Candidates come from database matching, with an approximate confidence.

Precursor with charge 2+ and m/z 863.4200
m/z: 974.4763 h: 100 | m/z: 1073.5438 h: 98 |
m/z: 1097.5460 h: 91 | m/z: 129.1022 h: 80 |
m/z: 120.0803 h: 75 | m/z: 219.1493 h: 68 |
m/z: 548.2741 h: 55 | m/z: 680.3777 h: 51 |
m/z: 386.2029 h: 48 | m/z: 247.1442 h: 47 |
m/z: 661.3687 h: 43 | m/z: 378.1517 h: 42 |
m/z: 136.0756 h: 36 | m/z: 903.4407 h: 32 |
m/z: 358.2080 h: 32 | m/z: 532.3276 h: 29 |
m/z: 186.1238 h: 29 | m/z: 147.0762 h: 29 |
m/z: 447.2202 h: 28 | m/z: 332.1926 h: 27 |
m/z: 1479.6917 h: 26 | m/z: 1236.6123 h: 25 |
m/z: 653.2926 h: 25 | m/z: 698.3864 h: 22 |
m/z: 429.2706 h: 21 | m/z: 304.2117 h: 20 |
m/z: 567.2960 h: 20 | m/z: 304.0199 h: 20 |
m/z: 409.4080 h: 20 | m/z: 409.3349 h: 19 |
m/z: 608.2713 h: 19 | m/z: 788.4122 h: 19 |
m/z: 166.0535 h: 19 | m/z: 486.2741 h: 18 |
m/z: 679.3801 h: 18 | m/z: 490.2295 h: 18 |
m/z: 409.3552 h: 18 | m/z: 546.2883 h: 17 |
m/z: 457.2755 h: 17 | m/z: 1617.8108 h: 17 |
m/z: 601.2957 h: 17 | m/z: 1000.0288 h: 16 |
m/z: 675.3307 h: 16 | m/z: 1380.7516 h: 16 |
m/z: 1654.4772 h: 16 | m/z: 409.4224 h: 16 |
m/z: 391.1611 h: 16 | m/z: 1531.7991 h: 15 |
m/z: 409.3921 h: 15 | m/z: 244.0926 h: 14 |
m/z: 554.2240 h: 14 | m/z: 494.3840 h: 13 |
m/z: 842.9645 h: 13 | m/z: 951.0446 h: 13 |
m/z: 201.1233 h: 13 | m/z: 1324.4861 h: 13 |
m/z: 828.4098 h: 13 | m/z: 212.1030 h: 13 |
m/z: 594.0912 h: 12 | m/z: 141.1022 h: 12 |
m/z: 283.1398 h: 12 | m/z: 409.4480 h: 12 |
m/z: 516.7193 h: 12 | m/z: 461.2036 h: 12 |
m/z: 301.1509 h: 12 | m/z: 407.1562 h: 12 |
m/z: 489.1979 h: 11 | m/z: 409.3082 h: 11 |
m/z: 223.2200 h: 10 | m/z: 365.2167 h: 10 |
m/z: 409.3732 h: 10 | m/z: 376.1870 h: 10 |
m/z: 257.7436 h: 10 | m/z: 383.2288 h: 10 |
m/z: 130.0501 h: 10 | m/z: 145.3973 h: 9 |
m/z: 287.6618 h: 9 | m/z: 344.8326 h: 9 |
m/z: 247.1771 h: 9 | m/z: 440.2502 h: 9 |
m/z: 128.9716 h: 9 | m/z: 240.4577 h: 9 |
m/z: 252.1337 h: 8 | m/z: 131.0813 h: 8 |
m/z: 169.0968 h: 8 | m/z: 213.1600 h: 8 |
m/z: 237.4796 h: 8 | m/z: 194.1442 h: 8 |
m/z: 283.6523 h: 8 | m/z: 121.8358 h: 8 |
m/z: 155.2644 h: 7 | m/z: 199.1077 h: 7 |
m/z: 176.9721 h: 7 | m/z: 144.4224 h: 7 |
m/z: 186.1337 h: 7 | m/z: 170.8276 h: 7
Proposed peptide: VFENYVADIEVDGKQ
Certainty: firm
Also possible: none found
Molecular formula: C77H116N18O27
Calculated mass: 1724.8257 Da
Bonds covered: 12 of 14
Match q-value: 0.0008
Observed mass: 1724.825 Da
Assigned peaks: 147.0762 [y1], 332.1926 [y3], 447.2202 [y4], 546.2883 [y5], 675.3307 [y6], 788.4122 [y7], 903.4407 [y8], 974.4763 [y9], 1073.5438 [y10], 1236.6123 [y11], 1479.6917 [y13], 247.1442 [b2], 376.1870 [b3], 490.2295 [b4], 653.2926 [b5], 130.0501 [y1-NH3], 219.1493 [a2], 301.1509 [int DGK], 391.1611 [int FEN], 407.1562 [int ENY], 554.2240 [int FENY], 120.0803 [imm F], 136.0756 [imm Y]

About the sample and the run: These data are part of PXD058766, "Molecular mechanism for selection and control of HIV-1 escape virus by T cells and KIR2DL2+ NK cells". The study covers Homo sapiens and Human immunodeficiency virus 1. Sample details: strain: CD4.221-C*12:02; material: B lymphoblastoid cells; treatment: HIV-1 NL4-3 PolV472A infection; genotype: virus Pol V472A mutant; time: 3 days post infection; extract: HLA class I peptides (W6/32 immunoprecipitation); fraction: odd fraction pool. Measurement was carried out with no protease digestion. The experiment used Q Exactive HF as its mass spectrometer.